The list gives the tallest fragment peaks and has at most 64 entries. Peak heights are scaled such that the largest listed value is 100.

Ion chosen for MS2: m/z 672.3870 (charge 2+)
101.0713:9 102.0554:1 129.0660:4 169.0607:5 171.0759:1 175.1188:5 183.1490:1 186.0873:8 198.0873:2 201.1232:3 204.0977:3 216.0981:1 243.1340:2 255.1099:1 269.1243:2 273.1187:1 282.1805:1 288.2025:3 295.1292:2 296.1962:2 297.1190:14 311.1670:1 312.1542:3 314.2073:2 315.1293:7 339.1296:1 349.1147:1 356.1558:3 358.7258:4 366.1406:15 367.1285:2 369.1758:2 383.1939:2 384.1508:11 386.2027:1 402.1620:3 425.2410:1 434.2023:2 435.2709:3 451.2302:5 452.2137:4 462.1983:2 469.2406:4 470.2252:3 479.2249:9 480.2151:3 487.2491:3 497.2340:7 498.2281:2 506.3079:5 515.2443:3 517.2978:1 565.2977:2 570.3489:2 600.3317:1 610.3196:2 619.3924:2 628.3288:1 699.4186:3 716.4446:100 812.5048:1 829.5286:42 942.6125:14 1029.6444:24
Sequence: EGQSLLPIAFLR, secure
Modified residues: none; Theoretical neutral mass: 1342.7609 Da; Precursor mass error: -1.1 ppm; Share of listed intensity explained: 78%; Backbone bonds with an ion: 9 of 11; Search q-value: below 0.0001; Protein: Polyhydroxyalkanoate synthesis repressor PhaR (phaR, A0ABX6EFH4); Location: 69-80; Precursor neutral mass: 1342.759 Da; Residues whose order the peaks leave open: E1-Q3
Peak annotations: 716.4446 is y6, 829.5286 is y7, 1029.6444 is y9, 942.6125 is y8, 297.1190 is b3-H2O, 384.1508 is b4-H2O, 101.0713 is imm. Q, 186.0873 is int(GQ), 315.1293 is b3, 497.2340 is b5-H2O, 175.1188 is y1, 169.0607 is b2-H2O, 506.3079 is y4, 358.7258 is y6^2, 435.2709 is y3, 402.1620 is b4, 288.2025 is y2, 699.4186 is y6-NH3, 201.1232 is int(SL), 515.2443 is b5, 487.2491 is a5, 610.3196 is b6-H2O, 570.3489 is y10-H2O^2, 198.0873 is int(QS-H2O), 619.3924 is y5, 314.2073 is int(SLL), 296.1962 is int(SLL-H2O), 216.0981 is int(QS), 273.1187 is int(GQS), 812.5048 is y7-NH3, 255.1099 is int(GQS-H2O), 628.3288 is b6, 386.2027 is int(GQSL), 102.0554 is a1, 282.1805 is int(PIA), 600.3317 is a6

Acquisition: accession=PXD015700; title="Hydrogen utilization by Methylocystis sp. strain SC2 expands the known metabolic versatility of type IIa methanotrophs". Species sampled: Methylocystis hydrogenophila. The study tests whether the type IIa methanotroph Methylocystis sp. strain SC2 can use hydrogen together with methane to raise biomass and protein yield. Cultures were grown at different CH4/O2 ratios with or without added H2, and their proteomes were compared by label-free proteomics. Sample details: strain: SC2; material: cells. The proteins underwent trypsin digestion. Instrument = Q Exactive.